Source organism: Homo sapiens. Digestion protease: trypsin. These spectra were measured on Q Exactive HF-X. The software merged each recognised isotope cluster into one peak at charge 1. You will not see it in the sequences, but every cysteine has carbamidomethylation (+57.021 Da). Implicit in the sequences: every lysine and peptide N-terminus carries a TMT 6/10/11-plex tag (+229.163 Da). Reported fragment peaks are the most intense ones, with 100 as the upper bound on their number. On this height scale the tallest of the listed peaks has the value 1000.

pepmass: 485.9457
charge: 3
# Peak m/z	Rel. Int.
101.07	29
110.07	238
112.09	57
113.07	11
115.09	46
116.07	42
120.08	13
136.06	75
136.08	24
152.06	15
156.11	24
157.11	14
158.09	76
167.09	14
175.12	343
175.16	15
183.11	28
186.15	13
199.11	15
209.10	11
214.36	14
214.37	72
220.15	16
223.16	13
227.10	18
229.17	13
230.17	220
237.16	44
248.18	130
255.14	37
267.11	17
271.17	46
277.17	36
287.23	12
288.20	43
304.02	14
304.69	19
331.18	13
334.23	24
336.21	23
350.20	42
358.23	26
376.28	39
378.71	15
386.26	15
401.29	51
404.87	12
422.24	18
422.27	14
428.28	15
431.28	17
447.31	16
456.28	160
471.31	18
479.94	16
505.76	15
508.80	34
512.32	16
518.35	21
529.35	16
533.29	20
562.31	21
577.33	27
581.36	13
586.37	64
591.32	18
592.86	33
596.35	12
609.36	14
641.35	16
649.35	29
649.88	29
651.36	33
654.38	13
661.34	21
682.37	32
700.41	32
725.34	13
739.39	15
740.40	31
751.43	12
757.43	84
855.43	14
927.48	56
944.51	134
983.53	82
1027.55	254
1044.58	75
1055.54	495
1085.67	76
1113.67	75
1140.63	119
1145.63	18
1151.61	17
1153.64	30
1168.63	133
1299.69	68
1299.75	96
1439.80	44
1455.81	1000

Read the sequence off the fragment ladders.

The precursor appears at m/z 485.9457 with charge 3+; its neutral mass is 1454.815 Da.

y series read C-terminus first; origin at water plus a proton (19.018):
y1 175.12: +156.10 = R
y2 288.20: +113.08 = L/I
y3 401.29: +113.09 = L/I
y4 529.35: +128.06 = Q
y5 586.37: +57.02 = G
y6 700.41: +114.04 = N
y7 757.43: +57.02 = G
y9 983.53: +226.10 = a mass that would fit E + P
Gap between the last y ion and the whole peptide (MH+): 472.29 = a mass that would fit R + S, after taking off the terminal +229.16

Beginning at a proton (1.007), read the b ions from the N-terminus:
b ion 927.48: +926.47 = residues left unassigned
b ion 1055.54: +128.06 = Q
b ion 1168.63: +113.09 = L/I
Delta (MH+ - H2O - last b): 269.18 = a mass that would fit L/I + R

Putting the steps together: <472.29><226.10>GNGQLLR. This is not a full sequence. Leu and Ile weigh the same, so both are written L.

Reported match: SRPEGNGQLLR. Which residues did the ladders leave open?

The gap of 472.29 is [TMT6plex]-SR, calculated 472.296.
The gap of 226.10 is PE, calculated 226.095.
Total: 1454.816 Da calculated, 1454.815 Da from the precursor.

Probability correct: 99%
Fragment matches:
y1: 175.12
y2: 288.20
y3: 401.29
y4: 529.35
y5: 586.37
y6: 700.41
y7: 757.43
y9: 983.53
b2²⁺: 237.16
b4²⁺: 350.20
b5²⁺: 378.71
b7: 927.48
b8: 1055.54
b9: 1168.63
b10²⁺: 641.35
y1-H2O: 157.11
y1-NH3: 158.09
y2-NH3: 271.17
y4-NH3: 512.32
y7-NH3: 740.40
b2-NH3: 456.28
b3-NH3²⁺: 277.17
b4-NH3: 682.37
b5-NH3: 739.39
b9-NH3: 1151.61
a8: 1027.55
a9: 1140.63
p-H2O³⁺: 479.94
p: 1455.81
immonium Q: 101.07
immonium R-NH3: 112.09
cleaved tag: 230.17